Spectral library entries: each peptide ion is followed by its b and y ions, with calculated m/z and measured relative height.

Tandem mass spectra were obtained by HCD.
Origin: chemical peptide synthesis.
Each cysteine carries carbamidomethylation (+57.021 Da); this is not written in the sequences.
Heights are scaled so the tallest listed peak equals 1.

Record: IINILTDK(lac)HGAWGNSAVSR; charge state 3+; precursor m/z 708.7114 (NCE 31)
1557.740, 0.07 (y14)
1456.693, 0.07 (y13)
1341.666, 0.02 (y12)
1141.550, 0.46 (y11)
1006.021, 0.18 (y18++)
1004.491, 0.42 (y10)
949.479, 0.49 (y17++)
947.469, 0.09 (y9)
931.992, 0.02 (b17++)
892.458, 0.24 (y16++)
882.457, 0.02 (b16++)
876.432, 0.36 (y8)
835.916, 0.40 (y15++)
779.374, 0.54 (y14++)
728.850, 0.03 (y13++)
690.353, 0.40 (y7)
671.337, 0.29 (y12++)
633.331, 0.05 (y6)
589.332, 0.08 (b10++)
571.279, 0.29 (y11++)
519.289, 0.05 (y5)
454.302, 0.22 (b4)
432.257, 0.15 (y4)
361.219, 0.07 (y3)
341.218, 0.57 (b3)
227.175, 1.00 (b2)
175.119, 0.28 (y1)

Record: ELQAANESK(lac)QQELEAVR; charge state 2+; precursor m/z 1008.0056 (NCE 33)
1644.819, 0.29 (y14)
1573.782, 0.42 (y13)
1502.745, 1.00 (y12)
1388.702, 0.37 (y11)
1259.659, 0.85 (y10)
1172.627, 0.37 (y9)
972.511, 0.43 (y8)
844.452, 0.31 (y7)
716.394, 0.11 (y6)
587.351, 0.21 (y5)
474.267, 0.18 (y4)
442.230, 0.09 (b4)
371.193, 0.27 (b3)
345.224, 0.33 (y3)
274.187, 0.15 (y2)
175.119, 0.43 (y1)

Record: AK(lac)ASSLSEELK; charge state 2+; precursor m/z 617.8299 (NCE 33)
1163.615, 0.01 (y10)
975.463, 0.02 (b9)
963.499, 1.00 (y9)
892.462, 0.47 (y8)
805.430, 0.14 (y7)
718.398, 0.07 (y6)
717.378, 0.01 (b7)
605.314, 0.12 (y5)
582.311, 0.06 (y10++)
518.282, 0.05 (y4)
430.230, 0.01 (b4)
403.219, 0.01 (y7++)
389.239, 0.07 (y3)
359.193, 0.03 (b7++)
343.198, 0.17 (b3)
272.160, 0.50 (b2)
260.197, 0.10 (y2)
147.113, 0.09 (y1)

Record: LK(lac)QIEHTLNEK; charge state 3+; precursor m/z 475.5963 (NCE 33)
1111.574, 0.09 (y9)
983.516, 0.63 (y8)
922.499, 0.13 (b7)
870.432, 0.71 (y7)
741.389, 0.67 (y6)
684.393, 0.06 (b5)
656.349, 0.77 (y10++)
639.838, 0.02 (b10++)
604.330, 0.94 (y5)
556.291, 0.19 (y9++)
555.350, 0.11 (b4)
503.282, 0.48 (y4)
492.261, 0.15 (y8++)
461.753, 0.15 (b7++)
442.266, 0.65 (b3)
435.719, 0.10 (y7++)
411.229, 0.13 (b6++)
390.198, 0.66 (y3)
371.198, 0.45 (y6++)
314.207, 0.77 (b2)
276.155, 0.29 (y2)
147.113, 1.00 (y1)

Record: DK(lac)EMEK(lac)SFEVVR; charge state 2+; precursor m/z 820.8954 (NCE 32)
1325.641, 0.57 (y10)
1196.598, 0.75 (y9)
1065.557, 0.64 (y8)
992.424, 0.02 (b7)
936.515, 0.53 (y7)
905.392, 0.02 (b6)
763.382, 0.02 (y11++)
736.399, 0.64 (y6)
733.840, 0.01 (b11++)
705.276, 0.11 (b5)
663.324, 0.06 (y10++)
649.367, 0.22 (y5)
598.803, 0.01 (y9++)
576.233, 0.13 (b4)
570.250, 0.01 (b8++)
533.282, 0.01 (y8++)
502.298, 0.21 (y4)
496.716, 0.01 (b7++)
468.761, 0.02 (y7++)
445.193, 1.00 (b3)
373.256, 0.22 (y3)
316.150, 0.89 (b2)
274.187, 0.28 (y2)
175.119, 0.50 (y1)

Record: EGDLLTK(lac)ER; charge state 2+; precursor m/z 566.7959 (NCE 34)
1003.542, 0.05 (y8)
946.520, 0.08 (y7)
831.493, 0.11 (y6)
718.409, 0.63 (y5)
605.325, 1.00 (y4)
528.266, 0.02 (b5)
504.278, 0.21 (y3)
502.275, 0.03 (y8++)
479.740, 0.01 (b8++)
415.219, 0.01 (b7++)
415.182, 0.04 (b4)
359.708, 0.02 (y5++)
304.162, 0.10 (y2)
303.166, 0.01 (y4++)
302.098, 0.17 (b3)
187.071, 0.02 (b2)
175.119, 0.22 (y1)

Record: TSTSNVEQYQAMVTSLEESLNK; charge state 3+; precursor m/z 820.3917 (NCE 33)
1612.789, 0.02 (y14)
1449.725, 0.04 (y13)
1340.579, 0.04 (b12)
1321.667, 0.26 (y12)
1250.630, 0.24 (y11)
1209.538, 0.27 (b11)
1138.501, 0.08 (b10)
1119.589, 0.45 (y10)
1020.521, 1.00 (y9)
1010.443, 0.13 (b9)
919.473, 0.50 (y8)
847.379, 0.25 (b8)
832.441, 0.27 (y7)
719.357, 0.42 (y6)
590.314, 0.21 (y5)
590.278, 0.19 (b6)
491.210, 0.07 (b5)
461.272, 0.32 (y4)
374.240, 0.13 (y3)
290.135, 0.02 (b3)
261.156, 0.27 (y2)
189.087, 0.14 (b2)
147.113, 0.11 (y1)

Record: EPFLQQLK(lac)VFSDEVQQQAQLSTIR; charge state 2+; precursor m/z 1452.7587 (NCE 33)
1848.945, 0.67 (y16)
1749.877, 1.00 (y15)
1732.879, 0.20 (b14)
1602.808, 0.63 (y14)
1400.749, 0.53 (y12)
1172.638, 0.39 (y10)
1044.580, 0.40 (y9)
916.521, 0.32 (y8)
788.462, 0.56 (y7)
717.425, 0.41 (y6)
589.367, 0.32 (y5)
487.255, 0.16 (b4)
476.283, 0.52 (y4)
288.203, 0.31 (y2)
227.103, 0.25 (b2)
175.119, 0.71 (y1)

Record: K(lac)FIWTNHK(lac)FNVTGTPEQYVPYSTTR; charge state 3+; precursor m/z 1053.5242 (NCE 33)
1818.917, 0.02 (b14)
1717.870, 0.02 (b13)
1599.765, 0.08 (y14)
1559.801, 0.06 (b11)
1498.717, 0.11 (y13)
1479.725, 0.06 (y24++)
1460.732, 0.13 (b10)
1346.689, 0.07 (b9)
1340.648, 0.65 (y11)
1243.595, 0.07 (y10)
1199.621, 0.08 (b8)
1114.553, 0.22 (y9)
999.505, 0.10 (b7)
986.494, 0.25 (y8)
909.962, 0.02 (b14++)
859.438, 0.02 (b13++)
823.431, 0.25 (y7)
780.404, 0.07 (b11++)
730.870, 0.11 (b10++)
724.362, 1.00 (y6)
670.828, 0.05 (y11++)
647.355, 0.04 (b4)
627.310, 0.04 (y5)
600.314, 0.03 (b8++)
464.246, 0.06 (y4)
461.276, 0.20 (b3)
377.214, 0.03 (y3)
362.685, 0.03 (y6++)
348.192, 0.24 (b2)
276.167, 0.03 (y2)
175.119, 0.09 (y1)

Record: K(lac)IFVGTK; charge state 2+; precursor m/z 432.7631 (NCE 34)
664.403, 0.38 (y6)
551.319, 1.00 (y5)
461.276, 0.13 (b3)
404.250, 0.40 (y4)
314.207, 0.18 (b2)
305.182, 0.80 (y3)
248.160, 0.18 (y2)
147.113, 0.34 (y1)